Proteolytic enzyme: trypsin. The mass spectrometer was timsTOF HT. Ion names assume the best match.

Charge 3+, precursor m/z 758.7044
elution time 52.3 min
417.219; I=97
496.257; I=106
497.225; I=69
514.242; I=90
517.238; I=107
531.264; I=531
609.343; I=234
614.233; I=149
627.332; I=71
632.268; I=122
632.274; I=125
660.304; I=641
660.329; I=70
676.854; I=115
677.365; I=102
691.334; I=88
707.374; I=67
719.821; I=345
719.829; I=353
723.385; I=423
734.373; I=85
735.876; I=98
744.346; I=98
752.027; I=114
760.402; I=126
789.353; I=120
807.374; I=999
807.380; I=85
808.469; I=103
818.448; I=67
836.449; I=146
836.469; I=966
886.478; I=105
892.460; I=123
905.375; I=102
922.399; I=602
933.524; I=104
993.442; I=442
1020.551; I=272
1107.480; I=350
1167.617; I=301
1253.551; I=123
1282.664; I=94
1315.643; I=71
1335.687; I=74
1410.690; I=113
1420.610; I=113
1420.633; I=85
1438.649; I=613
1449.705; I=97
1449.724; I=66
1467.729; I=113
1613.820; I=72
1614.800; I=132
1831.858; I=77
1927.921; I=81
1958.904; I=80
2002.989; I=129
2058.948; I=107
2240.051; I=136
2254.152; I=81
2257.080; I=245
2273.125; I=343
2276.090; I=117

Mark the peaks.
417.219 y4 | 531.264 y5 | 660.304 y6 | 807.374 y7 | 922.399 y8 | 993.442 y9 | 497.225 y9++ | 1107.480 y10 | 1438.649 y13 | 719.821 y13++ | 496.257 b4 | 609.343 b5 | 723.385 b6 | 836.469 b7 | 933.524 b8 | 1020.551 b9 | 1167.617 b10 | 676.854 b12++ | 1467.729 b13 | 734.373 b13++ | 1614.800 b14 | 514.242 y5-NH3 | 789.353 y7-H2O | 905.375 y8-NH3 | 1420.633 y13-H2O | 818.448 b7-H2O | 1335.687 b12-NH3 | 1449.724 b13-H2O | 808.469 a7 | 517.238 internal-PSFNA | 632.268 internal-PSFNAD

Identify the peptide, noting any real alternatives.
KYGFINLPSFNADFENANGR, confident, 99%

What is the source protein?
Tail-specific protease (D1632_02190, A0A3M7LF46), residues 379 to 398; it is shared, with other genes numbering 1.

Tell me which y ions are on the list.
y4, y5, y6, y7, y8, y9, y10 and y13.